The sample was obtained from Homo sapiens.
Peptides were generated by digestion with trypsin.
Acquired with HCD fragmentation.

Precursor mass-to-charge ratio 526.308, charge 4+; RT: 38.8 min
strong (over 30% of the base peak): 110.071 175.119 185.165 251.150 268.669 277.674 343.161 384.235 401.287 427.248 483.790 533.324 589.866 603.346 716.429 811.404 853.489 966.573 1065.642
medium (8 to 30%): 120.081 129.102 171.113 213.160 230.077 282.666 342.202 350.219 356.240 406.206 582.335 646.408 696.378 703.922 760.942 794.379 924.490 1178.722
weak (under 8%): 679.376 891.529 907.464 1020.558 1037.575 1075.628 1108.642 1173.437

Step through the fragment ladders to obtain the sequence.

The precursor appears at m/z 526.308 with charge 4+; its neutral mass is 2101.203 Da.

y ions, from the C-terminus, starting at water plus a proton (19.018):
y1 175.119: +156.101 = R
y3 401.287: +226.168 = perhaps L/I + L/I
y5 603.346: +202.059 = a gap, perhaps A + M, or D + S
y6 716.429: +113.083 = L/I
y7 853.489: +137.060 = H
y8 966.573: +113.084 = L/I
y9 1065.642: +99.069 = V
y10 1178.722: +113.080 = L/I
Taking the last y ion from MH+ leaves 923.49 = unidentified residues

For the b series, read from the N-terminus and start from a proton (1.007):
b(n) 384.235: +383.228 = unidentified residues
b(n) 582.335: +198.100 = a gap, perhaps P + T
b(n) 696.378: +114.043 = N
b(n) 811.404: +115.026 = D
b(n) 924.490: +113.086 = L/I
b(n) 1037.575: +113.085 = L/I

From these steps alone: <gap 383.228><gap 198.100>NDLLVLHL<gap 202.059><gap 226.168>R. I and L are not distinguished.

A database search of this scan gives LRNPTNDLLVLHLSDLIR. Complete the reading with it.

The gap of 383.228 is LRN, calculated 383.228.
The gap of 198.100 is PT, calculated 198.100.
The gap of 202.059 is SD, calculated 202.059.
The gap of 226.168 is LI, calculated 226.168.
Total: 2101.201 Da calculated, 2101.203 Da from the precursor.

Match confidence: 0.99
Explained peaks:
* 175.119 = y1
* 401.287 = y3
* 603.346 = y5
* 716.429 = y6
* 853.489 = y7
* 427.248 = y7^2
* 966.573 = y8
* 483.790 = y8^2
* 1065.642 = y9
* 533.324 = y9^2
* 1178.722 = y10
* 589.866 = y10^2
* 646.408 = y11^2
* 703.922 = y12^2
* 760.942 = y13^2
* 384.235 = b3
* 582.335 = b5
* 696.378 = b6
* 811.404 = b7
* 406.206 = b7^2
* 924.490 = b8
* 1037.575 = b9
* 282.666 = b5-18^2
* 794.379 = b7-17
* 907.464 = b8-17
* 356.240 = a3
* 185.165 = int. LV-28
* 213.160 = int. LV
* 230.077 = int. ND
* 251.150 = int. LH
* 342.202 = int. DLL
* 343.161 = int. NDL
* 350.219 = int. VLH
* 110.071 = immonium H